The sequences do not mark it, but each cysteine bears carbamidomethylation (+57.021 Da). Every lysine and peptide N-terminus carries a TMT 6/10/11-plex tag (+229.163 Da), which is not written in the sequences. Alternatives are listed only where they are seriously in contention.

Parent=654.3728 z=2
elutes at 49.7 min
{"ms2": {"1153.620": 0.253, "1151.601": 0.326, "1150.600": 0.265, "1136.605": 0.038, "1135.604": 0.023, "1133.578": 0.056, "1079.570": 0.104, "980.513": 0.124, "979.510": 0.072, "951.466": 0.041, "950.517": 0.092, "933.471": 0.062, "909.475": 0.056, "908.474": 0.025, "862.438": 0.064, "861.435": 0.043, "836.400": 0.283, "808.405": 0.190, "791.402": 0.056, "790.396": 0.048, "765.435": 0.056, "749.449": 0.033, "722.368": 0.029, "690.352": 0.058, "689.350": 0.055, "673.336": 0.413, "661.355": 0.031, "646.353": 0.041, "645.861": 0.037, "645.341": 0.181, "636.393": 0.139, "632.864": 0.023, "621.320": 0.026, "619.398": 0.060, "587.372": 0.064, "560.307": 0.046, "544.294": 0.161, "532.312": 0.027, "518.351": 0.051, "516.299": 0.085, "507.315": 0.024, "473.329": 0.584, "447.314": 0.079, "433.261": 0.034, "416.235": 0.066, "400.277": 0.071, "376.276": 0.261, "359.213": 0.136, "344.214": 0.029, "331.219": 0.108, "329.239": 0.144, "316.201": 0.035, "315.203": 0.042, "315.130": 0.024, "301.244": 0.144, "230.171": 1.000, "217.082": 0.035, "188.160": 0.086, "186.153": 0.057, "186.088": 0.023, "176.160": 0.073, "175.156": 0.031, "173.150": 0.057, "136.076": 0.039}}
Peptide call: VACETAAK (prob. 99%)
Modifications: only the fixed ones; Molecular formula: C50[13C]8H100N12[15N]2O17S; Calculated monoisotopic mass: 1306.7321 Da; Bond coverage: 7 of 7; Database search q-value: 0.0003
Fragment assignments: 376.276 = y1 | 447.314 = y2 | 518.351 = y3 | 619.398 = y4 | 908.474 = y6 | 979.510 = y7 | 329.239 = b1 | 400.277 = b2 | 560.307 = b3 | 689.350 = b4 | 790.396 = b5 | 861.435 = b6 | 301.244 = a1 | 532.312 = a3 | 661.355 = a4 | 645.861 = p-NH3^2+ | 230.171 = cleaved tag

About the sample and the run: Derived from Saccharomyces cerevisiae. Conditions of this sample: strain: BY4743 (diploid); material: isolated nuclei. Peptides were produced with trypsin as the protease. Measured on Q Exactive.